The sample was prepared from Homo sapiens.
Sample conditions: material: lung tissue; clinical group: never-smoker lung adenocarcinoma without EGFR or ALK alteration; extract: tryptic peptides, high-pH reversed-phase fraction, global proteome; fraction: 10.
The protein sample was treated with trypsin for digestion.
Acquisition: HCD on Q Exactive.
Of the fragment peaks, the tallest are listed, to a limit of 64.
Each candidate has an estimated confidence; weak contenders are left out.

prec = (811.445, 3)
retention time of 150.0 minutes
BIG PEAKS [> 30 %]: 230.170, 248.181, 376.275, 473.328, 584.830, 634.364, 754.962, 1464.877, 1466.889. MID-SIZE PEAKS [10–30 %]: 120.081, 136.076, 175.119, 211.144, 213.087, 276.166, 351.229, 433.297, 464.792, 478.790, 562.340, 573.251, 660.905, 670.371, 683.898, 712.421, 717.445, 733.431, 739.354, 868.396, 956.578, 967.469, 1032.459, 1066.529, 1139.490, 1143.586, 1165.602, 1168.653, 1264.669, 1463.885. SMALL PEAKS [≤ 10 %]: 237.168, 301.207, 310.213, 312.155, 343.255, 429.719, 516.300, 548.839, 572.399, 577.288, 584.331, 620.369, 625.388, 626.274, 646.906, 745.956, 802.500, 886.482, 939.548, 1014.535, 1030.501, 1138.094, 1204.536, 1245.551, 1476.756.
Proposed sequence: [TMT6plex]-TIREVQPDVVVVELC[Carbamidomethyl]QYR (98%)
Mods: a TMT 6/10/11-plex tag on the N-terminus and carbamidomethylation on C15 | Formula: C104[13C]4H179N28[15N]O32S | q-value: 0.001 | Residues whose order the peaks leave open: T1-Q6, P7-D8, C15-Y17
Ion assignments: b8^2 at 584.83, whole tag at 230.17, b9^2 at 634.36, y7 at 967.47, imm Y at 136.08, b10^2 at 683.90, y9 at 1165.60, b6^2 at 478.79, y8 at 1066.53, y1 at 175.12, y6 at 868.40, b11^2 at 733.43, b8 at 1168.65, y10 at 1264.67, y5 at 739.35, b4-17 at 712.42, b6 at 956.58, y12 at 1476.76, b6-17 at 939.55, int PDV at 312.16, y4 at 626.27